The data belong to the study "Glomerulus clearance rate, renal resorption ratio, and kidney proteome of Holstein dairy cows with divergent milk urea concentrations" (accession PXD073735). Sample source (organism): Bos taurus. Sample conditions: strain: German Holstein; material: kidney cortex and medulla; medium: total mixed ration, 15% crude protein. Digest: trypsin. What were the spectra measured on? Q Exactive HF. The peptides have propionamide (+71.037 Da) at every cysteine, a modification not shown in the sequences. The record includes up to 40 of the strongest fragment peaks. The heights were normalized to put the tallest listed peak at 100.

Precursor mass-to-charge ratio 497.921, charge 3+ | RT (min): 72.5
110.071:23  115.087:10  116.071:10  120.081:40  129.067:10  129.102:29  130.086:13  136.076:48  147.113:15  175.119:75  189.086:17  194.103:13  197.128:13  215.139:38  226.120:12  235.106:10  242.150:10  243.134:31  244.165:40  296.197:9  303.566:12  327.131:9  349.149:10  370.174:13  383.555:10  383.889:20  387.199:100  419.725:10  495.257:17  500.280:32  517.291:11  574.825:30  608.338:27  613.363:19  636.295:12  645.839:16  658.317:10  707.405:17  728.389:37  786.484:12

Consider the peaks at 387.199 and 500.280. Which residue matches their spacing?
Subtraction gives 113.081, which matches the residue mass of leucine or isoleucine (L/I) (113.084).

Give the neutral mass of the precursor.
1490.741 Da, from (m/z − 1.00728) × 3.

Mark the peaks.
387.199 -> y3 | 175.119 -> y1 | 120.081 -> immonium F | 728.389 -> y6 | 500.280 -> y4 | 613.363 -> y5 | 189.086 -> b2 | 194.103 -> y3++ | 370.174 -> y3-NH3 | 636.295 -> b6 | 349.149 -> internal SFN | 419.725 -> y7-H2O++ | 235.106 -> internal SF

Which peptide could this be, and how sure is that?
* STSFNVQDLLPDR | 99%

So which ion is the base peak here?
m/z 387.199 is labelled y3, which refers to the last 3 residues (PDR), charge 1+.

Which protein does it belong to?
Myosin light chain kinase, smooth muscle (MYLK, Q28824), residues 646 to 658.